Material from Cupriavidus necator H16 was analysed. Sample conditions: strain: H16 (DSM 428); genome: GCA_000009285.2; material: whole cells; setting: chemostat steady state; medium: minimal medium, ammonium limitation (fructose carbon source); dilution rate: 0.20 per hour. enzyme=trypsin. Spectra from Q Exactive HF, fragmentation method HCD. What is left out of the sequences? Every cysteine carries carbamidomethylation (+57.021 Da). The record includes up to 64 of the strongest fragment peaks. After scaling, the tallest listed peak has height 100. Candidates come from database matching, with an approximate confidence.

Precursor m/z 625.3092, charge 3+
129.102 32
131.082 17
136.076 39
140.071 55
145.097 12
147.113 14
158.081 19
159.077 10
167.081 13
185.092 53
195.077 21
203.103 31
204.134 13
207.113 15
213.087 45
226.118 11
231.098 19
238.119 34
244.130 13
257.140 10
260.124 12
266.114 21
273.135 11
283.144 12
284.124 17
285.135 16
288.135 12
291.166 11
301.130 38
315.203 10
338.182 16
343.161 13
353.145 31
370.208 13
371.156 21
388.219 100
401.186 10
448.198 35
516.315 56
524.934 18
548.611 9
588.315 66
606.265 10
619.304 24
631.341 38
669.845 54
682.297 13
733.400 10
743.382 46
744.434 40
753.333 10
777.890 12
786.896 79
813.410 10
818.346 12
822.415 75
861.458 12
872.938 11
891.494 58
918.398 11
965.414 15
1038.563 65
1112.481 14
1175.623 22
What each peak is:
y1-H2O 129.102
int AS-CO 131.082
imm(Y) 136.076
y1 147.113
int AS 159.077
int PS-H2O 167.081
int PS 185.092
a2 203.103
y2 204.134
b2-H2O 213.087
b2 231.098
int DK 244.130
int HF-CO 257.140
int TAS 260.124
int YH-CO 273.135
b3-H2O 284.124
int HF 285.135
y3 291.166
int YH 301.130
y4-H2O 370.208
b4-H2O 371.156
y4 388.219
int FYH 448.198
y5 516.315
y13+++ 524.934
y14+++ 548.611
y10++ 588.315
precursor-H2O+++ 619.304
y6 631.341
y11++ 669.845
y12++ 743.382
y13-H2O++ 777.890
y13++ 786.896
y14-H2O++ 813.410
b7-H2O 818.346
y14++ 822.415
y15++ 872.938
y8 891.494
b8-H2O 965.414
y9 1038.563
b9-H2O 1112.481
y10 1175.623
Ranked matches:
1. ETASFYHFFLDKPSGK (99%)
Modifications: none
Molecular formula: C89H124N20O25
Theoretical neutral mass: 1872.9046 Da
Precursor mass error: +0.6 ppm
Matched intensity: 76%
Bond coverage: 14 of 15
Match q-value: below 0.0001
From protein: NAD-reducing hydrogenase HoxS subunit alpha (hoxF, P22317)
Protein's organism: Cupriavidus necator
Observed mass: 1872.906 Da
Order not fixed by the main ion series: F9-L10